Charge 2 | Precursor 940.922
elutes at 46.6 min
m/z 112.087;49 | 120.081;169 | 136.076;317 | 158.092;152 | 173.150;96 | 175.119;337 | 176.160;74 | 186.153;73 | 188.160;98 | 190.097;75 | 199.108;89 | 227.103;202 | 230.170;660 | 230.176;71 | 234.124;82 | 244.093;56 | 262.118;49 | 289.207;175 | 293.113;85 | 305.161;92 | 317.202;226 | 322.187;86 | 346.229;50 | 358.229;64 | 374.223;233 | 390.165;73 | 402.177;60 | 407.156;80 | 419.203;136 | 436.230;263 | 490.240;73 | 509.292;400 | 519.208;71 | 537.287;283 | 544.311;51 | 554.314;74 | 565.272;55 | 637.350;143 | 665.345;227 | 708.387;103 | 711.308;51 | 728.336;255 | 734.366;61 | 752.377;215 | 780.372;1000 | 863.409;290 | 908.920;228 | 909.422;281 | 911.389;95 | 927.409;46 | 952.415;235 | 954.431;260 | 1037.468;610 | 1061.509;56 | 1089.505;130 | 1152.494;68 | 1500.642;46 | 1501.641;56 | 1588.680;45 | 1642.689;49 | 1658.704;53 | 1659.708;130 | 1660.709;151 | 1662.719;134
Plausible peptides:
  [+229.1629]-SGYQDM[+15.9949]PEYENFR: firm
PTMs: a TMT 6/10/11-plex tag on the N-terminus and oxidation on M6
Formula: C79[13C]4H118N19[15N]O28S
Intensity explained: 81%
Bonds covered: 11 of 12
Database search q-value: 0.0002
Protein: Protein transport protein Sec23A (SEC23A, Q15436)
Position in protein: 670-682
Measured neutral mass: 1879.829 Da
Order taken from the database: P7-E8
Peak annotations: R-NH3 immonium 112.087 | F immonium 120.081 | Y immonium 136.076 | y1-NH3 158.092 | y1 175.119 | int(PE-CO) 199.108 | int(PE) 227.103 | cleaved tag 230.170 | int(NF-CO) 234.124 | int(QD) 244.093 | int(NF) 262.118 | a1 289.207 | int(EY) 293.113 | y2-NH3 305.161 | b1 317.202 | y2 322.187 | a2 346.229 | b2 374.223 | int(PEY) 390.165 | int(YQD) 407.156 | y3-NH3 419.203 | y3 436.230 | a3 509.292 | int(PEYE) 519.208 | b3 537.287 | y4 565.272 | a4 637.350 | b4 665.345 | y5-NH3 711.308 | y5 728.336 | a5 752.377 | b5 780.372 | b6-CH4SO 863.409 | precursor-CH4SO 2+ 908.920 | precursor-CH4SO 2+ isotope 909.422 | b6 927.409 | y7 954.431 | y8-CH4SO 1037.468 | b8-CH4SO 1089.505 | y9-CH4SO 1152.494 | y12-CH4SO 1500.642 | y12-CH4SO isotope 1501.641

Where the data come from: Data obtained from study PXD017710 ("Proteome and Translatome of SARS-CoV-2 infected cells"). In terms of species, the sample is from Homo sapiens. Experimental condition: run type: fraction series; material: cells; fraction: 2. Enzyme used for proteolysis: trypsin. The spectra come from Q Exactive HF, and fragmentation was by HCD.